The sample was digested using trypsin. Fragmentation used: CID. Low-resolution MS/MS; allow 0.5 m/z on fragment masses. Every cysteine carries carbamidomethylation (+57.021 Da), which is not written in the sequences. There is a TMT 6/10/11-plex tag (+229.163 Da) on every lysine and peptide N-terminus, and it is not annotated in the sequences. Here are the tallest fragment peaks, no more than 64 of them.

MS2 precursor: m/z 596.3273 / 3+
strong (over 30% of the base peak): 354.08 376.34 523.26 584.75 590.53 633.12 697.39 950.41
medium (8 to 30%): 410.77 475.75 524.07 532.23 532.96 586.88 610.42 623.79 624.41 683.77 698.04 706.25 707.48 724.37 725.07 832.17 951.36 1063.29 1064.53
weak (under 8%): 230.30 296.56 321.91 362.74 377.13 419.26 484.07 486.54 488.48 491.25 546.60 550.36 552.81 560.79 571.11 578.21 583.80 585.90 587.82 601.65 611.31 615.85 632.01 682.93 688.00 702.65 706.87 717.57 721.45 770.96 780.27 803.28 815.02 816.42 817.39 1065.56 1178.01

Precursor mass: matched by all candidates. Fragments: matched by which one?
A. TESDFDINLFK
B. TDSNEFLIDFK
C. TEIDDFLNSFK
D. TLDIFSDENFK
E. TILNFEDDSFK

The answer is C.

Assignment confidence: 99%
Marked peaks: 362.74 = y4^2, 376.34 = y1, 419.26 = y5^2, 475.75 = b6^2, 523.26 = y2, 532.23 = b7^2, 550.36 = y7^2, 590.53 = parent-H2O^3, 610.42 = y3, 611.31 = y3 13C, 623.79 = b9-H2O^2, 633.12 = b9^2, 697.39 = b10-H2O^2, 706.25 = b10^2 or y4-H2O, 707.48 = y4-NH3, 724.37 = y4, 803.28 = b5, 950.41 = b6, 1063.29 = b7